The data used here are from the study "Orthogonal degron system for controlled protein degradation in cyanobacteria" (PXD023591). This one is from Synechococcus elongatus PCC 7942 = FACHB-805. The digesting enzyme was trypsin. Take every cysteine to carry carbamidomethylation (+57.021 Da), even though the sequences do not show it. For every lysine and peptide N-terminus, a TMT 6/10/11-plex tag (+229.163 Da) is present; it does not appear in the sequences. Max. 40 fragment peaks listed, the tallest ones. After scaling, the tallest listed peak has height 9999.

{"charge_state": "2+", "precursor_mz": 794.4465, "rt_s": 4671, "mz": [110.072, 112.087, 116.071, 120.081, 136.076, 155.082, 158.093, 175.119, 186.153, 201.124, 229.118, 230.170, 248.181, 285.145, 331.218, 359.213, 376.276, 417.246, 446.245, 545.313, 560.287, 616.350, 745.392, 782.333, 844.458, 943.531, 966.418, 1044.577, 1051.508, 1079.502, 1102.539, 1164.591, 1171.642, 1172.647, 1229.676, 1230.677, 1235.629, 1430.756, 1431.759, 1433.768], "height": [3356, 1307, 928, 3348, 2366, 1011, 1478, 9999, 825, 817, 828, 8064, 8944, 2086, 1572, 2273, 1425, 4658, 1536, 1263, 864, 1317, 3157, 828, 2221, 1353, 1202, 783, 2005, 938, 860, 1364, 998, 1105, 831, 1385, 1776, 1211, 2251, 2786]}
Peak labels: 175.119 = y1 +R, 417.246 = y3 +LE, 1229.676 = y11, 359.213 = b1 +E, 446.245 = b2 +S, 545.313 = b3 +V, 616.350 = b4 +A, 745.392 = b5 +E, 844.458 = b6 +V, 943.531 = b7 +V, 1171.642 = b9 +ID, 158.093 = y1-NH3, 331.218 = a1, 112.087 = immonium R-NH3, 230.170 = whole tag, 1172.647 = b9+i
Interpretation: ESVAEVVIDLER
Probability correct: 99%
Formula: C66[13C]4H119N16[15N]O24; Mass error: +4.2 ppm; Explained intensity: 49%; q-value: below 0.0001; Neutral mass: 1586.878 Da; Stretches of unproven order: I8-D9, L10-E11